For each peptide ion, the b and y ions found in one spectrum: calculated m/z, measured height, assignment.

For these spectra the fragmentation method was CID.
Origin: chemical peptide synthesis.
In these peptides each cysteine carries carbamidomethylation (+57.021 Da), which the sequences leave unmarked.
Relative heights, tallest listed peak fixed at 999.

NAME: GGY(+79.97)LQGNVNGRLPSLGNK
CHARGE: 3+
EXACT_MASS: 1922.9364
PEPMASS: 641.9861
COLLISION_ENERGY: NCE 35
#          mz         I          Ion
1          216.134    120        y4++
2          318.177    30         y3
3          358.080    450        b3
4          431.261    20         y4
5          442.769    160        y8++
6          471.164    380        b4
7          528.301    240        y10++
8          577.836    320        y11++
9          598.764    70         b11++
10         599.223    440        b5
11         615.346    250        y6
12         634.857    80         y12++
13         655.306    130        b12++
14         656.244    50         b6
15         663.368    899        y13++
16         703.832    10         b13++
17         727.397    999        y14++
18         728.430    130        y7
19         747.348    20         b14++
20         770.287    50         b7
21         783.939    629        y15++
22         803.891    20         b15++
23         832.401    50         b16++
24         869.355    90         b8
25         884.531    20         y8
26         889.423    60         b17++
27         905.454    130        y16++
28         983.398    30         b9
29         1040.420   10         b10
30         1055.596   20         y10

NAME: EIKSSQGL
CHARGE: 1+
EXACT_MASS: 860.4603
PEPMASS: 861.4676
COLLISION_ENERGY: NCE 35
#          mz         I          Ion
1          317.182    30         y3
2          371.229    110        b3
3          404.214    100        y4
4          458.261    230        b4
5          491.246    130        y5
6          545.293    170        b5
7          619.341    999        y6
8          673.352    500        b6
9          730.373    160        b7
10         732.425    410        y7

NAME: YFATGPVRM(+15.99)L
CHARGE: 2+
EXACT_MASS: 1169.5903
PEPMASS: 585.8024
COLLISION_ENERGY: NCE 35
#          mz         I          Ion
1          279.137    40         y2
2          311.139    450        b2
3          316.183    10         y5++
4          344.694    20         y6++
5          382.176    250        b3
6          395.218    20         y7++
7          430.737    120        y8++
8          435.238    210        y3
9          483.224    200        b4
10         504.271    90         y9++
11         520.255    649        b9++
12         534.307    20         y4
13         540.245    180        b5
14         631.360    529        y5
15         637.298    10         b6
16         688.381    689        y6
17         736.366    90         b7
18         789.429    609        y7
19         860.466    999        y8
20         892.468    90         b8
21         1007.534   30         y9
22         1039.503   40         b9

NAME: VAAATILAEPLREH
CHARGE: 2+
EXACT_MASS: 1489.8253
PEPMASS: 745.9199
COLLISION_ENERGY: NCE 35
#          mz         I          Ion
1          242.150    20         b3
2          285.119    30         y2
3          313.187    20         b4
4          414.235    30         b5
5          426.222    20         y7++
6          441.220    60         y3
7          482.764    50         y8++
8          527.319    90         b6
9          539.306    20         y9++
10         554.305    20         y4
11         589.830    80         y10++
12         603.864    20         b12++
13         625.349    100        y11++
14         640.403    80         b7
15         651.357    999        y5
16         660.867    180        y12++
17         668.385    20         b13++
18         696.386    60         y13++
19         711.440    50         b8
20         780.400    579        y6
21         840.483    60         b9
22         851.437    909        y7
23         964.521    859        y8
24         1077.605   230        y9
25         1178.653   130        y10
26         1206.720   130        b12
27         1249.690   60         y11
28         1320.727   10         y12
29         1335.763   220        b13

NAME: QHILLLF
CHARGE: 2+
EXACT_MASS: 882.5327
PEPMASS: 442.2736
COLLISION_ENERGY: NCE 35
#          mz         I          Ion
1          166.086    490        y1
2          266.125    10         b2
3          279.170    180        y2
4          359.734    190        b6++
5          378.244    10         y6++
6          379.209    20         b3
7          392.254    50         y3
8          492.293    50         b4
9          505.338    20         y4
10         605.377    240        b5
11         618.422    10         y5
12         718.461    999        b6

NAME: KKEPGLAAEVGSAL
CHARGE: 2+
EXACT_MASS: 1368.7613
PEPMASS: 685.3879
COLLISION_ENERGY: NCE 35
#          mz         I          Ion
1          203.139    10         y2
2          257.197    30         b2
3          290.171    10         y3
4          347.193    30         y4
5          386.240    90         b3
6          398.240    10         b8++
7          446.261    90         y5
8          462.761    20         b9++
9          483.293    20         b4
10         512.295    70         b10++
11         540.314    60         b5
12         575.304    130        y6
13         584.322    240        b12++
14         619.841    999        b13++
15         621.340    100        y13++
16         646.341    70         y7
17         653.398    190        b6
18         717.378    30         y8
19         724.435    120        b7
20         795.472    120        b8
21         887.483    60         y10
22         924.515    180        b9
23         984.536    340        y11
24         1023.583   250        b10
25         1080.605   60         b11
26         1113.579   30         y12
27         1167.637   40         b12
28         1238.674   10         b13
29         1241.674   100        y13

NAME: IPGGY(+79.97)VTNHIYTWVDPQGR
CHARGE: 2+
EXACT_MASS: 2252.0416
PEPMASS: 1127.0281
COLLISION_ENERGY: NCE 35
#          mz         I          Ion
1          457.252    959        y4
2          568.217    10         b5
3          572.279    110        y5
4          617.814    20         y10++
5          648.295    20         b11++
6          667.285    30         b6
7          671.347    90         y6
8          686.344    20         y11++
9          698.818    10         b12++
10         743.365    20         y12++
11         768.333    20         b7
12         791.858    10         b13++
13         843.423    30         y14++
14         857.426    170        y7
15         882.376    40         b8
16         947.432    20         b16++
17         958.474    190        y8
18         964.938    40         y15++
19         993.449    130        y16++
20         1011.461   30         b17++
21         1019.435   150        b9
22         1021.960   999        y17++
23         1039.972   40         b18++
24         1070.486   120        y18++
25         1234.621   130        y10
26         1295.582   110        b11
27         1371.680   110        y11
28         1396.630   50         b12
29         1485.723   50         y12
30         1582.709   60         b13
31         1586.771   270        y13
32         1681.777   120        b14
33         1685.839   20         y14
34         1796.804   599        b15

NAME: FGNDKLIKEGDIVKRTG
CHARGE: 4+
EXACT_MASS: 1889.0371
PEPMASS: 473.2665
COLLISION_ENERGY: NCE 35
#          mz         I          Ion
1          177.087    18         y2
2          205.097    54         b2
3          280.679    54         y5++
4          319.140    18         b3
5          333.188    36         y3
6          337.221    472        y6++
7          338.177    200        b6++
8          368.212    73         y10+++
9          394.735    36         y7++
10         406.544    127        b11+++
11         423.246    109        y8++
12         434.167    145        b4
13         443.601    109        y12+++
14         444.238    54         b12+++
15         458.766    91         b8++
16         461.283    272        y4
17         486.300    472        y13+++
18         487.767    164        y9++
19         519.959    18         b14+++
20         523.287    36         b9++
21         524.642    127        y14+++
22         551.798    327        b10++
23         560.352    254        y5
24         562.262    327        b5
25         571.993    54         b15+++
26         581.664    999        y16+++
27         605.676    36         b16+++
28         608.356    182        y11++
29         609.312    309        b11++
30         664.898    218        y12++
31         665.854    145        b12++
32         673.436    36         y6
33         675.346    73         b6
34         728.946    36         y13++
35         786.459    18         y14++
36         788.430    127        b7

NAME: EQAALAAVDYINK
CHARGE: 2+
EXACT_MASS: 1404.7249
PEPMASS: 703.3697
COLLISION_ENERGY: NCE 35
#          mz         I          Ion
1          258.108    20         b2
2          261.156    70         y2
3          329.146    30         b3
4          374.240    60         y3
5          400.183    50         b4
6          411.721    10         y7++
7          503.782    20         y9++
8          513.267    110        b5
9          537.303    180        y4
10         539.301    30         y10++
11         574.819    40         y11++
12         584.304    160        b6
13         638.848    140        y12++
14         652.330    539        y5
15         655.341    180        b7
16         751.398    539        y6
17         754.409    140        b8
18         822.436    919        y7
19         869.436    80         b9
20         893.473    999        y8
21         1006.557   340        y9
22         1032.500   50         b10
23         1077.594   150        y10
24         1145.584   90         b11
25         1148.631   160        y11
26         1259.627   60         b12
27         1276.690   20         y12

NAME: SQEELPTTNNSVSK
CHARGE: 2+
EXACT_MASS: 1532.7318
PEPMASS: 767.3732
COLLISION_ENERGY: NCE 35
#          mz         I          Ion
1          345.140    30         b3
2          474.183    80         b4
3          534.288    30         y5
4          587.267    280        b5
5          648.331    40         y6
6          659.828    30         y12++
7          749.379    80         y7
8          850.427    20         y8
9          886.415    20         b8
10         947.479    999        y9
11         1060.563   120        y10
12         1189.606   50         y11
13         1300.602   40         b12
14         1318.649   60         y12

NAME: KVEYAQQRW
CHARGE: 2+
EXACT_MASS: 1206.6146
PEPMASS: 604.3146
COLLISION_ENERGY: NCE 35
#          mz         I          Ion
1          205.097    10         y1
2          228.171    50         b2
3          357.213    90         b3
4          361.198    80         y2
5          489.257    120        y3
6          490.733    30         y7++
7          502.270    390        b8++
8          520.277    80         b4
9          540.267    40         y8++
10         591.314    110        b5
11         617.315    220        y4
12         688.353    390        y5
13         719.372    70         b6
14         847.431    40         b7
15         851.416    559        y6
16         980.458    999        y7
17         1003.532   30         b8
18         1079.527   639        y8

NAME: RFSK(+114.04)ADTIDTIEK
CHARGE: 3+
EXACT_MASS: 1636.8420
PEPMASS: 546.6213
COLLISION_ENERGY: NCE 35
#          mz         I          Ion
1          276.155    90         y2
2          304.177    110        b2
3          317.177    50         b4++
4          352.696    460        b5++
5          359.703    40         y6++
6          389.239    70         y3
7          391.209    190        b3
8          410.209    699        b6++
9          460.733    609        b7++
10         467.740    90         y8++
11         490.287    280        y4
12         503.259    649        y9++
13         517.275    470        b8++
14         574.788    160        b9++
15         605.314    999        y5
16         624.328    60         y10++
17         625.312    90         b10++
18         633.347    180        b4
19         667.844    80         y11++
20         681.854    220        b11++
21         704.384    220        b5
22         718.398    759        y6
23         741.378    40         y12++
24         746.376    210        b12++
25         819.411    649        b6
26         920.458    30         b7
27         934.473    370        y8
28         1005.510   50         y9